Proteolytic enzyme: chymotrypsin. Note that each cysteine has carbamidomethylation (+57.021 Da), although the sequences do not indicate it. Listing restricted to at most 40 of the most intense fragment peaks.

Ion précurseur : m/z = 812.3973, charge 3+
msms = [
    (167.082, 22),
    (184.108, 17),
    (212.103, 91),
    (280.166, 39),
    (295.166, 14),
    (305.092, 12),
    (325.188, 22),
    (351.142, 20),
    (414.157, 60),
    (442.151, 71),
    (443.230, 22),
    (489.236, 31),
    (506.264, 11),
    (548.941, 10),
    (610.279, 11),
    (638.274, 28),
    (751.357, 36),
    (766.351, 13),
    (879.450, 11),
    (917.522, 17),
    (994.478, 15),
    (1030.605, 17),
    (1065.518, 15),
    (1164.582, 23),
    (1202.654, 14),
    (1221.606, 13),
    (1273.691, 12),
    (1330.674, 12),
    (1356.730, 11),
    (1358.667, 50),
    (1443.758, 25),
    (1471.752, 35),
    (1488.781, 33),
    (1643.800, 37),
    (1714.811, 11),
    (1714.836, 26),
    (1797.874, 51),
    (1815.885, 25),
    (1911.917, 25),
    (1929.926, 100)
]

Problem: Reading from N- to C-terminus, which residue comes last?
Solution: Tyrosine, Y.

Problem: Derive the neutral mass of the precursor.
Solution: In daltons, 2434.170, from (m/z − 1.00728) × 3.

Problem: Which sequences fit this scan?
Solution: SGCHPVLKDAVGHLGDATNPNLY
Assignment confidence: almost certain

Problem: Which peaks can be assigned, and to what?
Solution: {"int. NP-CO": 184.108, "int. NP": 212.103, "y2": 295.166, "b3": 305.092, "int. PNL": 325.188, "a4": 414.157, "b4": 442.151, "y4-NH3": 489.236, "y4": 506.264, "a6": 610.279, "b6": 638.274, "b7": 751.357, "b8": 879.450, "b9": 994.478, "b10": 1065.518, "b11": 1164.582, "b12": 1221.606, "a13": 1330.674, "b13": 1358.667, "a14": 1443.758, "b14": 1471.752, "b16": 1643.800, "b17": 1714.836, "b18-H2O": 1797.874, "b18": 1815.885, "b19-H2O": 1911.917, "b19": 1929.926}

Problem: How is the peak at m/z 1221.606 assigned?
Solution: The peak at m/z 1221.606 comes from b12, that is, the first 12 residues (SGCHPVLKDAVG), charge 1+.